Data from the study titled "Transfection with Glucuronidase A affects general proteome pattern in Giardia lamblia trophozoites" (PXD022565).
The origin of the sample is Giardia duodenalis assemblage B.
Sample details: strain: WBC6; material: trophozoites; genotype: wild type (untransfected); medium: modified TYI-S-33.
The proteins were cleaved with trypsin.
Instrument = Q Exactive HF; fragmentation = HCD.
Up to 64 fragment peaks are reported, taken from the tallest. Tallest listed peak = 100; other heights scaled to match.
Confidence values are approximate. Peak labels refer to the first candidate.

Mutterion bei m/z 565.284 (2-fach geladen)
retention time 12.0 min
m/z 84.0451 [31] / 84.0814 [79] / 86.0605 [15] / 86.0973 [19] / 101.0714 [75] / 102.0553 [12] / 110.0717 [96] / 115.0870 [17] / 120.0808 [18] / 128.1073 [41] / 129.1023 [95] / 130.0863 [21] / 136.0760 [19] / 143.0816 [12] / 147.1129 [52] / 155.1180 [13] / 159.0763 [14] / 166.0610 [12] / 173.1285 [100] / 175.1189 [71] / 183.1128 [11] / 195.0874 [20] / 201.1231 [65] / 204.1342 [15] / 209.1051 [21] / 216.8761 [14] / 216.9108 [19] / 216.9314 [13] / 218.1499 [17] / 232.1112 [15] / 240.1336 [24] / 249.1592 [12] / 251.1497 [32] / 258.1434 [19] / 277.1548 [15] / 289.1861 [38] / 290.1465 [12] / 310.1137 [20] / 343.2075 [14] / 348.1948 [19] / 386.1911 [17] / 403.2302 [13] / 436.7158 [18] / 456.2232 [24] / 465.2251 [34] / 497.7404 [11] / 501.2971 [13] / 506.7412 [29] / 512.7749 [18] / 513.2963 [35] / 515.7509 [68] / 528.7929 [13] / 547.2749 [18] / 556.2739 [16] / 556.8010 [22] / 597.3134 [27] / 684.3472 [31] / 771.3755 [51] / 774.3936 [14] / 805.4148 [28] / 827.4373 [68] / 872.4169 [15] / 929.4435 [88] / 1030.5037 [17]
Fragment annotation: y1 +R 175.1189, y2 +D 290.1465, y3 +I 403.2302, y5 +GH 597.3134, y6 +S 684.3472, y7 +S 771.3755, y7(2+) 386.1911, y8 +T 872.4169, y8(2+) 436.7158, y9 +G 929.4435, y9(2+) 465.2251, y10 +T 1030.5037, y10(2+) 515.7509, b2 +VT 201.1231, b3 +G 258.1434, y9-18(2+) 456.2232, y10-18(2+) 506.7412, b2-18 183.1128, b3-18 240.1336, a2 173.1285, precursor-18(2+) 556.2739, internal-TG 159.0763, internal-GH 195.0874, internal-HI 251.1497, Imm-L/I 86.0973, Imm-H 110.0717
Peptide matches:
1. VTGTSSGHIDR, probability 0.99
PTMs: none; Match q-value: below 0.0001; Precursor neutral mass: 1128.553 Da; Residues whose order the peaks leave open: G7-H8